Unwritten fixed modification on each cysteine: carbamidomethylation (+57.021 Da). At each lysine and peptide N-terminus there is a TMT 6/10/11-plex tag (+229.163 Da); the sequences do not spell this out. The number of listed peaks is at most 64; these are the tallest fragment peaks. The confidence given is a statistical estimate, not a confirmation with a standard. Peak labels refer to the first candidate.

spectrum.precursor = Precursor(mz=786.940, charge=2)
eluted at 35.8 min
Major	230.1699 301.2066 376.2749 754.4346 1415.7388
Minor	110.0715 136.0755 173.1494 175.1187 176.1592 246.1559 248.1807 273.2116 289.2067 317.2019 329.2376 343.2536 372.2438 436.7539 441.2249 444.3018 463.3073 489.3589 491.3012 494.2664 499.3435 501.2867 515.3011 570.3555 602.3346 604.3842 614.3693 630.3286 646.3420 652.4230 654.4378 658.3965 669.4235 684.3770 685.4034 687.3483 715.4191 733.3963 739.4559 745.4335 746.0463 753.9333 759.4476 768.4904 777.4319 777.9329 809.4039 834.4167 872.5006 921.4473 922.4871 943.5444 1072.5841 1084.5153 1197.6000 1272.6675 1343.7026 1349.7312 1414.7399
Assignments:
376.27 → y1 +K
489.36 → y2 +L
652.42 → y3 +Y
739.46 → y4 +S
943.54 → y6 +GF
1072.58 → y7 +E
1272.67 → y9 +AE
301.21 → b1 +A
372.24 → b2 +A
501.29 → b3 +E
630.33 → b4 +E
687.35 → b5 +G
834.42 → b6 +F
921.45 → b7 +S
1084.52 → b8 +Y
1197.60 → b9 +L
273.21 → a1
602.33 → a4
777.93 → precursor-H2O^2
136.08 → imm(Y)
230.17 → whole tag
Interpretation: AAEEGFSYLK 0.99
Elemental formula: C67[13C]8H115N13[15N]2O21
Organism: Oceanidesulfovibrio marinus
Residues the ladder does not order: none

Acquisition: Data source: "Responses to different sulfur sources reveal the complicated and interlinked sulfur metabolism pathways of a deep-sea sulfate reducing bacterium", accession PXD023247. Sample source (organism): Oceanidesulfovibrio marinus. Experimental condition: run type: fraction series; strain: CS1; material: cells. Protease used: trypsin. Spectra were acquired by HCD fragmentation; the instrument was Q Exactive Plus.